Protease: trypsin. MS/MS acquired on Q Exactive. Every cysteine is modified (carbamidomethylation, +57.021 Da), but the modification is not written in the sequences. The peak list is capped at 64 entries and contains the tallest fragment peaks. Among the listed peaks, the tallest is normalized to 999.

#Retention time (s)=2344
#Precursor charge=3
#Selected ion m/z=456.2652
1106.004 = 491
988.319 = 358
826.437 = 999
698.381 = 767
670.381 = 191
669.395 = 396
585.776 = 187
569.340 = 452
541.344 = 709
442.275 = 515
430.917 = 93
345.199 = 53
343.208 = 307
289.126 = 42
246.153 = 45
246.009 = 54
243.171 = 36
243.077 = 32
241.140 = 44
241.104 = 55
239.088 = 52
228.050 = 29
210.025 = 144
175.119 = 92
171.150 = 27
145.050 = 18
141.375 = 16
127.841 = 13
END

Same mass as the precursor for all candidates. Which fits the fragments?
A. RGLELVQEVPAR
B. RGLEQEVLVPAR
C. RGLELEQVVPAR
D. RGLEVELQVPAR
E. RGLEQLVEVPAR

C
b and y ions with a match: 5 for A, 4 for B, 9 for C, 4 for D and 5 for E.

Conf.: high, 99%
Identified fragments: y1 (175.119), y2 (246.153), y3 (343.208), y4 (442.275), y5 (541.344), b5 (569.340), y6 (669.395), b6 (698.381), b7 (826.437)